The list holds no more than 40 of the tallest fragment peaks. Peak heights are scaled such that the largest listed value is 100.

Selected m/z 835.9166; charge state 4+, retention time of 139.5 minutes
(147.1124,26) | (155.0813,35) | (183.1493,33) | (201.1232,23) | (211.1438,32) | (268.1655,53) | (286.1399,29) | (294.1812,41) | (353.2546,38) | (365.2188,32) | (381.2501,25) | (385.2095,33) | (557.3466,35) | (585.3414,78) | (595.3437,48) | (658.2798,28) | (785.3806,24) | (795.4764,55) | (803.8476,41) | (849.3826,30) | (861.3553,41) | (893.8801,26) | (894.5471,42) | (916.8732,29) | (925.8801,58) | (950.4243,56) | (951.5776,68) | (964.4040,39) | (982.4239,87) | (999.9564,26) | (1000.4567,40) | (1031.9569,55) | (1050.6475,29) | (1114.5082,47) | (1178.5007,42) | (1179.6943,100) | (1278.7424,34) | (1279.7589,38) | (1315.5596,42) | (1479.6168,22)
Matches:
1. GPLIGFPIVGVEVVLEDGAYHDVDSSYM[Oxidation]AFK: 0.98
PTMs: oxidation on M28
Formula: C154H230N34O47S
Calculated monoisotopic mass: 3339.6373 Da
Explained intensity: 95%
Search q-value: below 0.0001
Protein: Elongation factor G 2 (fusA2, Q6MP77)
Residues: 555-585
Taxon: Bdellovibrio bacteriovorus
Precursor neutral mass: 3339.637 Da
Stretches of unproven order: G1-P2, G5-F6, P7-I8, G18-Y20, D22-V23, S25-M28
Peak annotations:
ion	m/z
y1	147.11
y2	294.18
y3	365.22
y7	849.38
y8	964.40
y10	1178.50
y11	1315.56
y11 2+	658.28
y14 2+	803.85
y15 2+	861.36
y16 2+	925.88
y17 2+	982.42
y18 2+	1031.96
b2	155.08
b3	268.17
b4	381.25
b6	585.34
b8	795.48
b9	894.55
b10	951.58
b11	1050.65
b12	1179.69
b13	1278.74
y7-CH4SO	785.38
y10-CH4SO	1114.51
y16-CH4SO 2+	893.88
y16-H2O 2+	916.87
y17-CH4SO 2+	950.42
y18-CH4SO 2+	999.96
a4	353.25
a6	557.35
int(PL-CO)	183.15
int(PL)	211.14
int(GVE)	286.14
int(VGVE)	385.21
int(PIVGVE)	595.34
y18-CH4SO 2+ isotope	1000.46

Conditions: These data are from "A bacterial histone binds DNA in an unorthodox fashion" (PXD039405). The peptides come from proteins digested with trypsin. Fragmented by HCD.